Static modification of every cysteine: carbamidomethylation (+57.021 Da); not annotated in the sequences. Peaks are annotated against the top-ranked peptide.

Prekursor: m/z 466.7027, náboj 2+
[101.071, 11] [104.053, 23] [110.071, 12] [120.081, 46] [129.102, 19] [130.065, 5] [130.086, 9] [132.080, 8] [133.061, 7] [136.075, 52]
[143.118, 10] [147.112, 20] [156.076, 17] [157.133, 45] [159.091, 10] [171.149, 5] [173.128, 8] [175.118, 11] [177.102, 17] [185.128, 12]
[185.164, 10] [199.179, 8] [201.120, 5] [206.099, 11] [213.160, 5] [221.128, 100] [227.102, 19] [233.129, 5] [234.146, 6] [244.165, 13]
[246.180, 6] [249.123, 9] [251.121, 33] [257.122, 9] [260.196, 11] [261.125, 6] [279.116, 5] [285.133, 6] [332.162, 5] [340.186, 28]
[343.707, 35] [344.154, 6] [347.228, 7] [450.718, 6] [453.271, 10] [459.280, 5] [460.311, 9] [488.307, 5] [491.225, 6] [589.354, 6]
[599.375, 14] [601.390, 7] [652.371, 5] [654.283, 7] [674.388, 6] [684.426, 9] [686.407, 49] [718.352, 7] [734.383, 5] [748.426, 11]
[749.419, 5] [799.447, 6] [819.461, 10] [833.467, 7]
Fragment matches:
104.053 → immonium M
110.071 → immonium H
120.081 → immonium F
136.075 → immonium Y
156.076 → y(1)
251.121 → a(2)
257.122 → y(2)
279.116 → b(2)
344.154 → y(3)
491.225 → y(4)
654.283 → y(5)
Possible identities:
1. MFYFSTH, probability 70%

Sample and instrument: Species of origin: Arabidopsis thaliana. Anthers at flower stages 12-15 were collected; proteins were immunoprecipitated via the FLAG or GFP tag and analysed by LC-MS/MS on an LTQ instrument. Sample details: material: anthers; time: flower stage 12-15; genotype: QQS overexpression (35S:QQS-GFP); extract: anti-GFP immunoprecipitation. Cleavage enzyme: trypsin. Mass spectrometer: LTQ. Fragmentation method: HCD.